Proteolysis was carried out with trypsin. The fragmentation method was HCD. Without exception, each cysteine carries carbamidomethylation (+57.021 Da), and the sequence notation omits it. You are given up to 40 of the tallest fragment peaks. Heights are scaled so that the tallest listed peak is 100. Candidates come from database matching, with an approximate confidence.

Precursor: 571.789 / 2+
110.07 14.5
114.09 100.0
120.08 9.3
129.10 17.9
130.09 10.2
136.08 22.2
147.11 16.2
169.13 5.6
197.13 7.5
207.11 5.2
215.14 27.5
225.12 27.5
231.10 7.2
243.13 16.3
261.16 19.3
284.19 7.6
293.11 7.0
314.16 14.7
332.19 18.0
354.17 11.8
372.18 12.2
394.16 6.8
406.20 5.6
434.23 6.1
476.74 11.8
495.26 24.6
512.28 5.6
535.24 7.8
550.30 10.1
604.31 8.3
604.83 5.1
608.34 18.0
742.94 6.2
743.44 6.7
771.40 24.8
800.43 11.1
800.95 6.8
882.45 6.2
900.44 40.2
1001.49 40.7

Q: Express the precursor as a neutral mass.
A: 1141.563 Da; that is (m/z − 1.00728) times 2.

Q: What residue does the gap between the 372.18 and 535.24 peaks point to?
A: A gap of 163.06 fits tyrosine (Y), residue mass 163.06.

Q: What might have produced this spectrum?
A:
#1 (+42.01)-VTEYLYANK 99%

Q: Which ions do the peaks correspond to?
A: y1 +K at 147.11 | y2 +N at 261.16 | y3 +A at 332.19 | y4 +Y at 495.26 | y5 +L at 608.34 | y6 +Y at 771.40 | y7 +E at 900.44 | y8 +T at 1001.49 | b2 +(+42.01)-VT at 243.13 | b3 +E at 372.18 | b4 +Y at 535.24 | y1-H2O at 129.10 | y1-NH3 at 130.09 | b2-H2O at 225.12 | b3-H2O at 354.17 | a1 at 114.09 | a2 at 215.14 | internal TE at 231.10 | internal EY at 293.11 | internal TEY at 394.16 | imm Y at 136.08

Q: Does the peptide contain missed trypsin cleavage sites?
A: None were missed.

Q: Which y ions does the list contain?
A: y1, y2, y3, y4, y5, y6, y7 and y8.

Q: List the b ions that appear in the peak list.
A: b2, b3 and b4.

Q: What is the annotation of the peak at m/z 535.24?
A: Identity of m/z 535.24: b4 - the first 4 residues (VTEY), charge 1+.